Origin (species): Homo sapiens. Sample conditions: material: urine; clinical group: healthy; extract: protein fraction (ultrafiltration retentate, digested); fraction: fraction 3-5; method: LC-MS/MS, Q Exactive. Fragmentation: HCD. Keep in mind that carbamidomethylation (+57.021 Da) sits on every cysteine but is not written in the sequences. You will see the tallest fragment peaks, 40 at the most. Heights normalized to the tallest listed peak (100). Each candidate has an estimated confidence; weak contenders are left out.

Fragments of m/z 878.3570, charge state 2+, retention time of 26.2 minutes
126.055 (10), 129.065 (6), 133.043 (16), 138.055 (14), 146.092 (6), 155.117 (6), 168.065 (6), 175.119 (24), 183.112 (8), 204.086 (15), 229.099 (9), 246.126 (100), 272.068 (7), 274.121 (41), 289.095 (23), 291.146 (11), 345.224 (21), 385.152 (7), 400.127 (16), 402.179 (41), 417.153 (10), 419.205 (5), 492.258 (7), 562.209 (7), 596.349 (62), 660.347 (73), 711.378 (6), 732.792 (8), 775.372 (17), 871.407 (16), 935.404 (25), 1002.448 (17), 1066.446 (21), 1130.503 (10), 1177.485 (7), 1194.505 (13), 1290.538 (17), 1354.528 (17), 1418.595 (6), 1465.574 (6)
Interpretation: CLQCQMCDPAM[Oxidation]GLR
How sure: 99%
Modifications: oxidation on M11
Formula: C67H114N22O23S5
Monoisotopic mass: 1754.7031 Da
Precursor mass error: -2.1 ppm
Intensity explained: 84%
Species: Homo sapiens
Observed mass: 1754.699 Da
Order taken from the database: C1-L2, P9-A10, G12-L13
Ion assignments:
- a1, 133.04
- y1, 175.12
- a2, 246.13
- b2, 274.12
- internal-QC, 289.10
- y3, 345.22
- b3-NH3, 385.15
- b3, 402.18
- internal-QCQ, 417.15
- y4, 492.26
- b4, 562.21
- y6-CH4SO, 596.35
- y6, 660.35
- y7-CH4SO, 711.38
- y12-H2O++, 732.79
- y7, 775.37
- y8-CH4SO, 871.41
- y8, 935.40
- y9-CH4SO, 1002.45
- y9, 1066.45
- y10-CH4SO, 1130.50
- y10-NH3, 1177.49
- y10, 1194.51
- y11-CH4SO, 1290.54
- y11, 1354.53
- y12-CH4SO, 1418.60
- y12-NH3, 1465.57